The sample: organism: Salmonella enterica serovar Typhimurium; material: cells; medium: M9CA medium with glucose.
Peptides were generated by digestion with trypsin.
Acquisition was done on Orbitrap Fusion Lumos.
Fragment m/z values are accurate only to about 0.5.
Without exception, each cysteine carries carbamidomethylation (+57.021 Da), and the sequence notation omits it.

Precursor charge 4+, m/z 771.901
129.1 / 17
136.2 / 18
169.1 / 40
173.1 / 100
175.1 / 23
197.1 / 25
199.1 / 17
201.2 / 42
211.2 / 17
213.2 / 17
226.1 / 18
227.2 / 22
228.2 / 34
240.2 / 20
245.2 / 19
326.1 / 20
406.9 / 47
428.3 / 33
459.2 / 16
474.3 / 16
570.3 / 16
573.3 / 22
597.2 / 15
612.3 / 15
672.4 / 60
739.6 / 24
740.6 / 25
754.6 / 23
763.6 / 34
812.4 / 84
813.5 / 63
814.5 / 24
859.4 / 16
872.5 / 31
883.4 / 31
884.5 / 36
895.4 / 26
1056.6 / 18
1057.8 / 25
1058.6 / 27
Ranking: {"VQESEKPQPVEPEPAAAIETAAPQIAVER": "fairly high, 90%"}
Modifications: none
Chemical formula: C134H218N36O47
Calculated mass: 3083.5775 Da
Neutral mass: 3083.575 Da
Ion assignments:
129.1 / 17 unassigned
136.2 / 18 unassigned
169.1 / 40 unassigned
173.1 / 100 unassigned
175.1 / 23 y1
197.1 / 25 unassigned
199.1 / 17 unassigned
201.2 / 42 unassigned
211.2 / 17 unassigned
213.2 / 17 unassigned
226.1 / 18 unassigned
227.2 / 22 unassigned
228.2 / 34 b2
240.2 / 20 unassigned
245.2 / 19 unassigned
326.1 / 20 unassigned
406.9 / 47 y7++
428.3 / 33 unassigned
459.2 / 16 unassigned
474.3 / 16 y4
570.3 / 16 y5-NH3
573.3 / 22 b5
597.2 / 15 unassigned
612.3 / 15 unassigned
672.4 / 60 unassigned
739.6 / 24 b13++
740.6 / 25 unassigned
754.6 / 23 unassigned
763.6 / 34 unassigned
812.4 / 84 y7
813.5 / 63 unassigned
814.5 / 24 unassigned
859.4 / 16 unassigned
872.5 / 31 unassigned
883.4 / 31 y8
884.5 / 36 unassigned
895.4 / 26 unassigned
1056.6 / 18 unassigned
1057.8 / 25 unassigned
1058.6 / 27 unassigned